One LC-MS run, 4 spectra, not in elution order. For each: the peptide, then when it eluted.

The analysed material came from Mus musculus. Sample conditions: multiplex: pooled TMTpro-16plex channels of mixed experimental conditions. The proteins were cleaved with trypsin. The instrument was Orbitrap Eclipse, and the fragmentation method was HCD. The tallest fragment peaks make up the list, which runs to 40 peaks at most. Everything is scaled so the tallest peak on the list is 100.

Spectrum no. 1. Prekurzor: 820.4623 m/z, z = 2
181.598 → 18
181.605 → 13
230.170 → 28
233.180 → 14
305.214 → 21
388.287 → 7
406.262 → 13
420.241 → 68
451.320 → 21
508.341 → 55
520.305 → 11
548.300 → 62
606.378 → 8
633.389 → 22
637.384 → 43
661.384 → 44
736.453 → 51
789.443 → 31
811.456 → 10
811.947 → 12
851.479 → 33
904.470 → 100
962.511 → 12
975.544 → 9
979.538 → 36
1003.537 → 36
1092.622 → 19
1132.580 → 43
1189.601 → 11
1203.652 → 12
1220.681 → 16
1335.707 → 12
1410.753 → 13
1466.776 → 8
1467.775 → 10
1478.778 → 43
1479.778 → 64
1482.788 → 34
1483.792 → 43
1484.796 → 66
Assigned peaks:
| m/z | ion |
|---|---|
| 451.320 | y1 +K[TMTpro] |
| 508.341 | y2 +G |
| 637.384 | y3 +E |
| 736.453 | y4 +V |
| 851.479 | y5 +D |
| 979.538 | y6 +Q |
| 1092.622 | y7 +I |
| 1220.681 | y8 +Q |
| 420.241 | b1 +[TMTpro]-D |
| 548.300 | b2 +Q |
| 661.384 | b3 +I |
| 789.443 | b4 +Q |
| 904.470 | b5 +D |
| 1003.537 | b6 +V |
| 1132.580 | b7 +E |
| 1189.601 | b8 +G |
| 962.511 | y6-NH3 |
| 1203.652 | y8-NH3 |
| 520.305 | a2 |
| 633.389 | a3 |
| 975.544 | a6 |
| 811.456 | parent-H2O 2+ |
| 811.947 | parent-NH3 2+ |
| 305.214 | cleaved tag |
First choice: [TMTpro]-DQIQDVEGK[TMTpro] (confidence 99%)
RT: 10.7 min

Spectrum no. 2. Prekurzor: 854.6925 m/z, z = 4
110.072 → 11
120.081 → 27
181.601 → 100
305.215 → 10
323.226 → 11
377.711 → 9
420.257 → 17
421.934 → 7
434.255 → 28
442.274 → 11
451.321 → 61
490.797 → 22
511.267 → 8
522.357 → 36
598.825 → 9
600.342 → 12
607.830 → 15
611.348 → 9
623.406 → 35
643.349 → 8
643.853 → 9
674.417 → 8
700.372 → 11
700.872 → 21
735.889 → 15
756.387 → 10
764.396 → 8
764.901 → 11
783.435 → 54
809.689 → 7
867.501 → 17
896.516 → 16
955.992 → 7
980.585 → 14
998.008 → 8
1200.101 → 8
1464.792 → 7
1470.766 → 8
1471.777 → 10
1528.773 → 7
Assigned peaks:
| m/z | ion |
|---|---|
| 451.321 | y1 +K[TMTpro] |
| 522.357 | y2 +A |
| 623.406 | y3 +T |
| 783.435 | y4 +C[Carbamidomethyl] |
| 896.516 | y5 +I |
| 442.274 | b1 +[TMTpro]-H |
| 600.342 | b3 +TG |
| 377.711 | b5 2+ +PG |
| 867.501 | b6 +I |
| 434.255 | b6 2+ |
| 980.585 | b7 +L |
| 490.797 | b7 2+ |
| 607.830 | b9 2+ +SM[Oxidation] |
| 643.349 | b10 2+ +A |
| 700.372 | b11 2+ +N |
| 1470.766 | b12 +A |
| 735.889 | b12 2+ |
| 764.396 | b13 2+ +G |
| 598.825 | b9-H2O 2+ |
| 110.072 | Imm-H |
| 120.081 | Imm-F |
| 305.215 | cleaved tag |
| 643.853 | b10 2+ iso1 |
| 764.901 | b13 2+ iso1 |
| 1471.777 | b12 iso1 |
First choice: [TMTpro]-HTGPGILSM[Oxidation]ANAGPNTNGSQFFIC[Carbamidomethyl]TAK[TMTpro] (confidence 99%)
RT: 52.9 min

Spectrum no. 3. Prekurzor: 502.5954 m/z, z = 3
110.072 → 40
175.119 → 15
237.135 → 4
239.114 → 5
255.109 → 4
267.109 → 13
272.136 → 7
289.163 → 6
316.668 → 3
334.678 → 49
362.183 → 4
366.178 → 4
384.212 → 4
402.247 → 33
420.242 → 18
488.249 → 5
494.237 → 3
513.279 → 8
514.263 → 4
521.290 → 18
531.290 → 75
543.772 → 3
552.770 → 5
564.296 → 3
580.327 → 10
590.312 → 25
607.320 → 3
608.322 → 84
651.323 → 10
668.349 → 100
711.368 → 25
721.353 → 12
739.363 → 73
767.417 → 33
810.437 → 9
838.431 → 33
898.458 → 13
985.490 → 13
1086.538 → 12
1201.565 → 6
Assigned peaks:
| m/z | ion |
|---|---|
| 175.119 | y1 +R |
| 289.163 | y2 +N |
| 402.247 | y3 +L |
| 531.290 | y4 +E |
| 668.349 | y5 +H |
| 334.678 | y5 2+ |
| 767.417 | y6 +V |
| 384.212 | y6 2+ |
| 898.458 | y7 +M |
| 985.490 | y8 +S |
| 1086.538 | y9 +T |
| 543.772 | y9 2+ |
| 420.242 | b1 +[TMTpro]-D |
| 521.290 | b2 +T |
| 608.322 | b3 +S |
| 739.363 | b4 +M |
| 838.431 | b5 +V |
| 488.249 | b6 2+ +H |
| 552.770 | b7 2+ +E |
| 272.136 | y2-NH3 |
| 513.279 | y4-H2O |
| 514.263 | y4-NH3 |
| 651.323 | y5-NH3 |
| 590.312 | b3-H2O |
| 721.353 | b4-H2O |
| 580.327 | a3 |
| 711.368 | a4 |
| 810.437 | a5 |
| 237.135 | internal VH |
| 239.114 | internal HE-CO |
| 267.109 | internal HE |
| 366.178 | internal VHE |
| 494.237 | internal HELN |
| 110.072 | Imm-H |
First choice: [TMTpro]-DTSMVHELNR (confidence 99%)
RT: 7.3 min

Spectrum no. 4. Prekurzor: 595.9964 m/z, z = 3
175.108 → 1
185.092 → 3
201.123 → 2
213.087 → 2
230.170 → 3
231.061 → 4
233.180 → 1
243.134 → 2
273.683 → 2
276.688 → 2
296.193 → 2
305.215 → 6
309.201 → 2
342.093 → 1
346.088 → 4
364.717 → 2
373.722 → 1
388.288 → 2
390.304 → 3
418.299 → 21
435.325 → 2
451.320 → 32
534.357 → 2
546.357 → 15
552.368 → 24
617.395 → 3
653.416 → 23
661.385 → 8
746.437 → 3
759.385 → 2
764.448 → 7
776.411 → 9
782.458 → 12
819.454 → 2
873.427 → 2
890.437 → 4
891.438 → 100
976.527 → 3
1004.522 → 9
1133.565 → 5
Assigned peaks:
| m/z | ion |
|---|---|
| 451.320 | y1 +K[TMTpro] |
| 552.368 | y2 +T |
| 276.688 | y2 2+ |
| 653.416 | y3 +T |
| 782.458 | y4 +E |
| 418.299 | b1 +[TMTpro]-L |
| 546.357 | b2 +Q |
| 661.385 | b3 +D |
| 776.411 | b4 +D |
| 891.438 | b5 +D |
| 1004.522 | b6 +I |
| 1133.565 | b7 +E |
| 534.357 | y2-H2O |
| 764.448 | y4-H2O |
| 759.385 | b4-NH3 |
| 873.427 | b5-H2O |
| 390.304 | a1 |
| 976.527 | a6 |
| 231.061 | internal DD |
| 243.134 | internal IE |
| 346.088 | internal DDD |
| 305.215 | cleaved tag |
First choice: [TMTpro]-LQDDDIETTK[TMTpro] (confidence 99%)
RT: 15.1 min